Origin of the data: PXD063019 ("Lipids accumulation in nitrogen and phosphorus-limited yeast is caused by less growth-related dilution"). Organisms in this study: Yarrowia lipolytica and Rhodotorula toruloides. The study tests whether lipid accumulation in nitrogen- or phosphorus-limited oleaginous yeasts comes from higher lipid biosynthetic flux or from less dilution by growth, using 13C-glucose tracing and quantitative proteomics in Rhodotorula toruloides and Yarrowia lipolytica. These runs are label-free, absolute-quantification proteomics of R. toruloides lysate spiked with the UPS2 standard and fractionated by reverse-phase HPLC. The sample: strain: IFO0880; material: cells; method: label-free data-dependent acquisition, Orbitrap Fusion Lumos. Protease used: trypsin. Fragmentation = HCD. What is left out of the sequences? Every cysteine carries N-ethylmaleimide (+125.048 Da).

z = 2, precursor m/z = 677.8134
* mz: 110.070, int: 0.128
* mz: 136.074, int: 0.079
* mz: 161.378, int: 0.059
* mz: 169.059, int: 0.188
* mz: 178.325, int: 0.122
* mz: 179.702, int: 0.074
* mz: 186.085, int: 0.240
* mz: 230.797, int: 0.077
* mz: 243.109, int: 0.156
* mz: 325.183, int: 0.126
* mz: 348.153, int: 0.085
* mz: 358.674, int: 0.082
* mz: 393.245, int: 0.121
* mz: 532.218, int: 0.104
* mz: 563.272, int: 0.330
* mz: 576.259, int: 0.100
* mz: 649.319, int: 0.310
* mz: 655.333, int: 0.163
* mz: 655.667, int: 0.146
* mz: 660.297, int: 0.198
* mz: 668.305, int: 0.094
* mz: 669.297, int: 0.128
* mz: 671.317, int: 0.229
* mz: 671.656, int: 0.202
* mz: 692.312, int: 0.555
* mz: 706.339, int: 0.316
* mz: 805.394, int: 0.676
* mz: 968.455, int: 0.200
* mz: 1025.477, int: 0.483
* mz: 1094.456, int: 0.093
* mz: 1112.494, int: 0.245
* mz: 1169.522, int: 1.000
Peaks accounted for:
563.272: y5
692.312: y6 +E
805.394: y7 +I
968.455: y8 +Y
1025.477: y9 +G
1169.522: y11 +GS
186.085: b2 +GQ
243.109: b3 +G
576.259: y11-H2O++
169.059: b2-NH3
669.297: precursor-NH3++
136.074: imm. Y
Suggested sequence: GQGSGYIETETGR (99%)
Modified residues: none
Molecular formula: C55H87N17O23
Monoisotopic mass: 1353.6161 Da
Mass error: -2.8 ppm
Backbone bonds with an ion: 7 of 12
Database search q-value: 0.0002
Observed mass: 1353.612 Da
Residues the ladder does not order: G1-Q2, T9-R13